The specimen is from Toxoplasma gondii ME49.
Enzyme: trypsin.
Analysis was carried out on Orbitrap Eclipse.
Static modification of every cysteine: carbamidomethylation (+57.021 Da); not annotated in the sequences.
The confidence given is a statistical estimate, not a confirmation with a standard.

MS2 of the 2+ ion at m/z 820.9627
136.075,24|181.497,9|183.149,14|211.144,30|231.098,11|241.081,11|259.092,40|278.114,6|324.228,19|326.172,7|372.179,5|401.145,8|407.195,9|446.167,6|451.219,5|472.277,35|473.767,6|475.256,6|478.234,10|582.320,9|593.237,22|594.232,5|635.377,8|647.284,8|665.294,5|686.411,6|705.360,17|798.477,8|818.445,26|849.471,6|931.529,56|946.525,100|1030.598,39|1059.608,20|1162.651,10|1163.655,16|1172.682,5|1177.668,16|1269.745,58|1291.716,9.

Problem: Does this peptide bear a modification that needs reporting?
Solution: No modifications to list.

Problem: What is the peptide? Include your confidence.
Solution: EEIPLLPYTLPLDK (almost certain)

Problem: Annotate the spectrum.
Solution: 472.277 -> y4+, 686.411 -> y6+, 849.471 -> y7+, 946.525 -> y8+, 473.767 -> y8++, 1059.608 -> y9+, 1269.745 -> y11+, 635.377 -> y11++, 259.092 -> b2+, 372.179 -> b3+, 241.081 -> b2-H2O+, 451.219 -> b4-H2O+, 231.098 -> a2+, 183.149 -> IP-CO internal, 211.144 -> IP internal, 324.228 -> IPL internal, 326.172 -> PLD internal, 475.256 -> LPYT internal, 136.075 -> immonium Y
Probable co-eluting peptide: EGYNFVLLNLAMEK (2+), giving 407.195 -> y3+, 478.234 -> y4+, 705.360 -> y6+, 818.445 -> y7+, 931.529 -> y8+, 1030.598 -> y9+, 1177.668 -> y10+, 1291.716 -> y11+